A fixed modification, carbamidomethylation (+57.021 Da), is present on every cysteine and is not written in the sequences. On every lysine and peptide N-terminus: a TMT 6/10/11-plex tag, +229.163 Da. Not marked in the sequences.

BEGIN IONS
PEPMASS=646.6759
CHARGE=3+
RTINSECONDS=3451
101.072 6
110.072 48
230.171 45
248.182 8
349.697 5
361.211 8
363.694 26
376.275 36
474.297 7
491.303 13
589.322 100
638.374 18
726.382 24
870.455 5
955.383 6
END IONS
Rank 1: MIDHLQTTMFDK
Confidence: very high
PTMs: only the fixed ones | Calculated monoisotopic mass: 1937.0156 Da | Mass error: -5.0 ppm | Backbone bonds with an ion: 8 of 11 | From protein: Phosphoglucomutase-1 (pgm1, Q7SXW7) | Location: 440-451 | Precursor neutral mass: 1937.006 Da
Peak labels: 376.275 [y1], 491.303 [y2], 638.374 [y3], 870.455 [y5], 361.211 [b1], 474.297 [b2], 589.322 [b3], 726.382 [b4], 363.694 [b4^2+], 101.072 [immonium Q], 110.072 [immonium H], 230.171 [intact tag]

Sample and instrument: Sample species: Danio rerio. The sample: material: liver; time: 21 days exposure. Proteolytic enzyme: trypsin. Acquisition instrument: Q Exactive.